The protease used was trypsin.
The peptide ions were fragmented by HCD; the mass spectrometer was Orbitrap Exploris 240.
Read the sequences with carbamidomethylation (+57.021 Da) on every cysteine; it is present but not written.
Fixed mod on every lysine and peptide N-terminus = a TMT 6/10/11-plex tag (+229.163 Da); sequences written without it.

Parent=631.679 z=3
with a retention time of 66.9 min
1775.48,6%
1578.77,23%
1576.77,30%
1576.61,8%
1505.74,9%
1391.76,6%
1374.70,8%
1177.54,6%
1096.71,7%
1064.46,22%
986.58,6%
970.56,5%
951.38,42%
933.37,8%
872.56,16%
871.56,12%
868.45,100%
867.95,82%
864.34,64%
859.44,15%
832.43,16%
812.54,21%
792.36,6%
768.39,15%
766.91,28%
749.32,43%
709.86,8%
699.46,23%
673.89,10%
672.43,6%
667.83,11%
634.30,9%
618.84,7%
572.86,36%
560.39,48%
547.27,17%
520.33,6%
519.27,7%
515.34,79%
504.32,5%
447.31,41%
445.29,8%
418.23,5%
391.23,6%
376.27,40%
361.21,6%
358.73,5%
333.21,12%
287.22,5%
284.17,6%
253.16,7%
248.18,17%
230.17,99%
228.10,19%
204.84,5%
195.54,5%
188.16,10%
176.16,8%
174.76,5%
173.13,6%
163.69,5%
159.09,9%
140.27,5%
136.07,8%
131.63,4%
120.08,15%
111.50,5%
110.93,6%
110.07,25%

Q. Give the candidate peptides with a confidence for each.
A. MGESDDSILRLAK - firm, 99%

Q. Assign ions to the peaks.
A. 230.17 (intact tag) | 515.34 (y_7++) | 864.34 (b_6) | 560.39 (y_3) | 749.32 (b_5) | 951.38 (b_7) | 447.31 (y_2) | 376.27 (y_1) | 572.86 (y_8++) | 766.91 (y_12++) | 699.46 (y_4-NH3) | 1064.46 (b_8) | 812.54 (y_5-NH3) | 547.27 (b_3) | 333.21 (a_1) | 673.89 (y_10++) | 634.30 (b_4) | 933.37 (b_7-H2O) | 519.27 (a_3) | 361.21 (b_1) | 1177.54 (b_9) | 418.23 (b_2)

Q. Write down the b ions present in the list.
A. b1, b2, b3, b4, b5, b6, b7, b8 and b9.